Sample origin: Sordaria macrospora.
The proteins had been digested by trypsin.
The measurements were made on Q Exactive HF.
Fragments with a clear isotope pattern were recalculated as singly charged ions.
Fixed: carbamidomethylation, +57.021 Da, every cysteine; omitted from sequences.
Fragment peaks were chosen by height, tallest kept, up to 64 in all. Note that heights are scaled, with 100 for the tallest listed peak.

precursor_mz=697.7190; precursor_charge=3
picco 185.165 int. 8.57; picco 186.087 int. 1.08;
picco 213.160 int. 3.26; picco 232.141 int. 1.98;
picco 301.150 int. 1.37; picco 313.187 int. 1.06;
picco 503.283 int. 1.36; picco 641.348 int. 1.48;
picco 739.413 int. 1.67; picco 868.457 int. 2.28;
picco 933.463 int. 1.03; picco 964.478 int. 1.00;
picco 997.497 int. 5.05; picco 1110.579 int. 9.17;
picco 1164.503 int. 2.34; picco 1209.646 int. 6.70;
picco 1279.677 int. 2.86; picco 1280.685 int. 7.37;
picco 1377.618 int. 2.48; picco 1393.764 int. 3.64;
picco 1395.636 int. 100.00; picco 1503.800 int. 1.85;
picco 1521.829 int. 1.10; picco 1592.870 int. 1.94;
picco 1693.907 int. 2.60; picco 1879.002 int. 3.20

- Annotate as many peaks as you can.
  503.283: y4 | 739.413: y6 | 868.457: y7 | 997.497: y8 | 1110.579: y9 | 1209.646: y10 | 1280.685: y11 | 1393.764: y12 | 1521.829: y13 | 1592.870: y14 | 1693.907: y15 | 1879.002: y17 | 213.160: b2 | 1503.800: y13-H2O | 185.165: a2 | 301.150: QTA internal | 313.187: AQL internal

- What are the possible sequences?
  LVGQTAQLAVLEEVHEQVK (prob. 99%)

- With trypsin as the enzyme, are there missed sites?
  It has none.

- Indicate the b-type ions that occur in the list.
  b2.

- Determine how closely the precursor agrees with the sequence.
  Referenced to the computed m/z of 697.7197, the error is -1.0 ppm.

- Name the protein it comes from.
  Transport protein USO1 (SMACR_09359, A0A8S8ZFR5), residues 1676 to 1694.